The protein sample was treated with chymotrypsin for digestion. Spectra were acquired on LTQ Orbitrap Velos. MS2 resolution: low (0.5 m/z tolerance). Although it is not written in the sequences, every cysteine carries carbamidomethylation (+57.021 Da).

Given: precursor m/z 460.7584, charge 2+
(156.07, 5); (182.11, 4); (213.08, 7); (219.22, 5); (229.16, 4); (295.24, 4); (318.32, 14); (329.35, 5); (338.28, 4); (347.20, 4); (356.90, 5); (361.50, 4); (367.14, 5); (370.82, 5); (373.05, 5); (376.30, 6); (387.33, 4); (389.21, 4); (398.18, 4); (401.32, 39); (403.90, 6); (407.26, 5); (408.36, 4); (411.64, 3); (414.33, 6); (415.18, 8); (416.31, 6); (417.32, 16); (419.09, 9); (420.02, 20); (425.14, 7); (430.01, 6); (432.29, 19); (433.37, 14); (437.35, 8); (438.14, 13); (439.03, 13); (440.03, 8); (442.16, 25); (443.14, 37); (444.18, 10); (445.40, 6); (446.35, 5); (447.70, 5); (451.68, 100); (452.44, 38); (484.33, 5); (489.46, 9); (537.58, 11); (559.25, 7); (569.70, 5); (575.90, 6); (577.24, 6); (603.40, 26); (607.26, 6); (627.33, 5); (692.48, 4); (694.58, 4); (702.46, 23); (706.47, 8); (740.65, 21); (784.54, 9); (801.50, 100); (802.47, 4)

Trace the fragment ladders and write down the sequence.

The precursor appears at m/z 460.7584 with charge 2+; its neutral mass is 919.502 Da.

y series (read from the C-terminus; start 19.018, water plus a proton):
y2 219.22: +200.20 = a mass that would fit A + E, or L/I + S, or T + V
y3 318.32: +99.10 = V
y4 432.29: +113.97 = N
y6 692.48: +260.19 = a mass that would fit E + M, or F + L/I, or L/I + M(+15.99), or P + Y
The gap from the last y ion to the whole peptide (MH+) is 228.03, which corresponds to a mass that would fit D + L/I, or E + V, or M + P, or N + N

b series from the N-terminal end, starting value H+ (1.007):
b2 229.16: +228.15 = a mass that would fit D + L/I, or E + V, or M + P, or N + N
b3 376.30: +147.14 = F
b4 489.46: +113.16 = L/I
b5 603.40: +113.94 = N
b6 702.46: +99.06 = V
b7 801.50: +99.04 = V
(MH+ - H2O) less the final b ion: 101.00 = T

These steps get as far as [228.15]FLNVVT, leaving the gaps open. Each L may be isoleucine.

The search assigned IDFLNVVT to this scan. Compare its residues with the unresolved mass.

Gap 228.15 -> ID (228.111)
The peptide's calculated mass is 919.501 Da.

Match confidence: 99%
Explained peaks: 219.22: y2 +VT, 318.32: y3 +V, 432.29: y4 +N, 692.48: y6 +FL, 229.16: b2 +ID, 376.30: b3 +F, 489.46: b4 +L, 603.40: b5 +N, 702.46: b6 +V, 801.50: b7 +V, 414.33: y4-H2O, 784.54: b7-NH3, 451.68: precursor-H2O²⁺, 802.47: b7+i